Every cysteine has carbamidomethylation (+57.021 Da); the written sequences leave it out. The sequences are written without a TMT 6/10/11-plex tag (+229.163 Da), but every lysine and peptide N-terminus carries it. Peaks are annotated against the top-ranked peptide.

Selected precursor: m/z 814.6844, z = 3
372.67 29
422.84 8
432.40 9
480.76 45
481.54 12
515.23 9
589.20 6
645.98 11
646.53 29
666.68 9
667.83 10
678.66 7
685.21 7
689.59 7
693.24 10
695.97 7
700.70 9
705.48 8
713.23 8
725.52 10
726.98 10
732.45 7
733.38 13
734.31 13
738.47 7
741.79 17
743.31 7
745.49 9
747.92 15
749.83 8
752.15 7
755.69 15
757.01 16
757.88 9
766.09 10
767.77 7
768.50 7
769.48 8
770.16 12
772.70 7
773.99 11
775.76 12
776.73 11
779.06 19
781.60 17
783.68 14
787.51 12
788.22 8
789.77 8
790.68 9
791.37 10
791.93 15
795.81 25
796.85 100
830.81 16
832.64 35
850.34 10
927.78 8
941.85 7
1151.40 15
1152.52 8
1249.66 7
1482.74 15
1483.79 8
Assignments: 1151.40 = y10; 1482.74 = y13; 741.79 = y13^2; 515.23 = b2; 372.67 = b4^2; 480.76 = b6^2; 646.53 = b9^2; 432.40 = y7^2 or y3; 1152.52 = y10+i; 1483.79 = y13+i
Proposed peptide: RENDTDSEDNSSETSNQER
Confidence in the match: almost certain
Alternative assignments: none found
PTMs: only the fixed ones
Calculated mass: 2441.0378 Da
Precursor error: -2.6 ppm
Share of listed intensity explained: 21%
Protein: Cullin-4B (Cul4b, A2A432)
Organism: Mus musculus
Measured neutral mass: 2441.031 Da
Residues the ladder does not order: R1-E2, N3-D4, T5-D6, S7-D9, N10-R19

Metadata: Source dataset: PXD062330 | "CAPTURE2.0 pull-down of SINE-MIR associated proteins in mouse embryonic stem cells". Source species: Mus musculus. Sample conditions: strain: embryonic stem cells; material: cells; extract: CAPTURE2.0 biotin pull-down (biotinylated dCas9 with MIR-targeting sgRNAs). The digestion used trypsin. Measured on Orbitrap Eclipse (CID). Fragments were measured at unit resolution, so match them within 0.5 m/z.